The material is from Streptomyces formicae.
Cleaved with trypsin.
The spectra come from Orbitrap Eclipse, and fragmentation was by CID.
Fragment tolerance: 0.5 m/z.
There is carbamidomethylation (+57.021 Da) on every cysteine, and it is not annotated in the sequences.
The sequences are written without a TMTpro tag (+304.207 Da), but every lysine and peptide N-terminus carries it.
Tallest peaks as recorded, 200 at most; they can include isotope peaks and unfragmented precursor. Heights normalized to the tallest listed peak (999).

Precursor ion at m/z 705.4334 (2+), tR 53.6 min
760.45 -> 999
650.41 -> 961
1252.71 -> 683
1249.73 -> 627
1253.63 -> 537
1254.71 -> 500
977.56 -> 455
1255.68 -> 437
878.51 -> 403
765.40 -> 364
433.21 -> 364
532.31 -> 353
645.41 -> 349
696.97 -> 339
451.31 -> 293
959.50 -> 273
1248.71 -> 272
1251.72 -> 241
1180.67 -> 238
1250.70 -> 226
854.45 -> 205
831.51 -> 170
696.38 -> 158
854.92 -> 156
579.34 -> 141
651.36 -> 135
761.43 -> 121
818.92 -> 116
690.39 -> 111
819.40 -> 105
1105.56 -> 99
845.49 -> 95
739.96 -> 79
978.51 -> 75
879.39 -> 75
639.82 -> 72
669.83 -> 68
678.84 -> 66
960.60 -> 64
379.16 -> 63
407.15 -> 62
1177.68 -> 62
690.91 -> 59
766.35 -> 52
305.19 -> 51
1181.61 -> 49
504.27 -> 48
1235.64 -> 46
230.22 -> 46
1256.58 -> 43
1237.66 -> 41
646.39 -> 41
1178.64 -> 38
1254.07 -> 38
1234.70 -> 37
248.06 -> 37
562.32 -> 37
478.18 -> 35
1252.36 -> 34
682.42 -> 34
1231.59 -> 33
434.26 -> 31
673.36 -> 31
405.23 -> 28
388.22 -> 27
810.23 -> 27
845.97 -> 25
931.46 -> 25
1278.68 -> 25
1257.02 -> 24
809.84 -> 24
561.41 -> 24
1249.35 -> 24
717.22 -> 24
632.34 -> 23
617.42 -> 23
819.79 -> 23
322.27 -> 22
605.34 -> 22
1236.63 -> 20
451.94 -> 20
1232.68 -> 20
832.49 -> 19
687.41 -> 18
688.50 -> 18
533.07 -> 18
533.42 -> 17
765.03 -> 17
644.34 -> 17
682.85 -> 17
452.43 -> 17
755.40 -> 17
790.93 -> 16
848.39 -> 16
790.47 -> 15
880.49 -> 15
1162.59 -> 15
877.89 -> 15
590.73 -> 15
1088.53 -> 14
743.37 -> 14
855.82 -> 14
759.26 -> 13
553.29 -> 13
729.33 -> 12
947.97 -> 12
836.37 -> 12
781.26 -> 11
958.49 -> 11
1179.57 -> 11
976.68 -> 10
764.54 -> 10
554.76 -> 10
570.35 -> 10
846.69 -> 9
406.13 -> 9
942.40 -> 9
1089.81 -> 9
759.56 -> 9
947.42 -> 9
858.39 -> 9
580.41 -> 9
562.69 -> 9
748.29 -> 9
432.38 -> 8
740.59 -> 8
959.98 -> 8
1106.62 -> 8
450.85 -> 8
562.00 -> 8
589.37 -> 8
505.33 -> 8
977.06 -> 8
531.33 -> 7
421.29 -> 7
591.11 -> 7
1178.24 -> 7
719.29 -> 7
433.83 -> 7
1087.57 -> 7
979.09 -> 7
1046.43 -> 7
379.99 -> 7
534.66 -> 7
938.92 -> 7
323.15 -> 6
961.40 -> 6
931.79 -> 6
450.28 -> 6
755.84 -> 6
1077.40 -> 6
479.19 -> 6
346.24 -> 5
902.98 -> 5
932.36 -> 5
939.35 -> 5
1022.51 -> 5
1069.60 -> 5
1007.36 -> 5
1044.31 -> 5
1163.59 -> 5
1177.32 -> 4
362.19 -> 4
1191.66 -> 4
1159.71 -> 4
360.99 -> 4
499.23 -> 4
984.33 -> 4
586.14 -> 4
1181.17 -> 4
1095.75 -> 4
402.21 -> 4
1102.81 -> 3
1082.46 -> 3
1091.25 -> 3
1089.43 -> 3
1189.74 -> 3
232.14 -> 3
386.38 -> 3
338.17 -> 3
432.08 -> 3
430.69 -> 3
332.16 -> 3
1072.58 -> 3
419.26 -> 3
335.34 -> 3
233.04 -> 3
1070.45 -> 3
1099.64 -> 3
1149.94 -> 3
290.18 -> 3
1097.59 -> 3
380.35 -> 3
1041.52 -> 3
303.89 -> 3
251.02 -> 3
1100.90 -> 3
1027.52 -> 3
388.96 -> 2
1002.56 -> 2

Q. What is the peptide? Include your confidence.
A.
1) QVLDAQK (prob. 99%)

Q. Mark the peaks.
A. y1 (451.31), y2 (579.34), y3 (650.41), y4 (765.40), y5 (878.51), y6 (977.56), b1 (433.21), b2 (532.31), b3 (645.41), b4 (760.45), b5 (831.51), b6 (959.50), y2-H2O (561.41), y2-NH3 (562.32), y3-H2O (632.34), a1 (405.23), a2 (504.27), a3 (617.42), parent-H2O^2 (696.38), y2 M+1 (580.41), b3 M+1 (646.39), y3 M+1 (651.36), b4 M+1 (761.43), y4 M+1 (766.35), b5 M+1 (832.49), y5 M+1 (879.39), y6 M+1 (978.51)

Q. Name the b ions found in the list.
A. b1, b2, b3, b4, b5 and b6.

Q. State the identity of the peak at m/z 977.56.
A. m/z 977.56 is assigned as y6, that is, the last 6 residues (VLDAQK), charge 1+.